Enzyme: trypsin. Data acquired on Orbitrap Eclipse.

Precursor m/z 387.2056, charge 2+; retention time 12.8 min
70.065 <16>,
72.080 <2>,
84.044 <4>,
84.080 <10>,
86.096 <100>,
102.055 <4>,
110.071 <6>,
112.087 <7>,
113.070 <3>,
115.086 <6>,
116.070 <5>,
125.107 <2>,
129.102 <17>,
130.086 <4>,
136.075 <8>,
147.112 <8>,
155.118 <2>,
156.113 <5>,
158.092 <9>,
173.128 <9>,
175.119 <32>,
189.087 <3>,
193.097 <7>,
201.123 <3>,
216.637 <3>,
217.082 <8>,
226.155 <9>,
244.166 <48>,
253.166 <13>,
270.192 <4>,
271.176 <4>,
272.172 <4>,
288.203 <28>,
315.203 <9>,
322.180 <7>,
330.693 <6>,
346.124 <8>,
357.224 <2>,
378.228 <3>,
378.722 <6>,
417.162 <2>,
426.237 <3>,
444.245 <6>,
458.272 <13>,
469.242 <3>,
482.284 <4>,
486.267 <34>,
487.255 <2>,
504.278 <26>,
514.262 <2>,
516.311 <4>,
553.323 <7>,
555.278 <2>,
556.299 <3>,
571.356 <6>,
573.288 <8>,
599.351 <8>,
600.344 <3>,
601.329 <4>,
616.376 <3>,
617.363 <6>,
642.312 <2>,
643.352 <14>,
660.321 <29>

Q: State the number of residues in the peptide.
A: Length: 7 residues.

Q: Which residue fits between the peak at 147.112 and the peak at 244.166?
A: Gap of 97.054 observed, consistent with residue mass 97.053 for proline (P).

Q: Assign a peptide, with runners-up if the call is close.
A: LSEEAPK
Confidence: high, 99%

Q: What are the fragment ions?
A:
mz,ion
70.065,Imm-P
84.044,Imm-E-H2O
84.080,Imm-K-NH3
86.096,Imm-L/I
102.055,Imm-E
129.102,y1-H2O
130.086,y1-NH3
147.112,y1
173.128,a2
201.123,b2
226.155,y2-H2O
244.166,y2
315.203,y3
346.124,int SEE
417.162,int SEEA
426.237,y4-H2O
444.245,y4
555.278,y5-H2O
573.288,y5
642.312,y6-H2O
660.321,y6

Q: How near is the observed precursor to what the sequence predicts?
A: The calculated m/z equals 387.2056; accordingly, the error equals 0.0 ppm.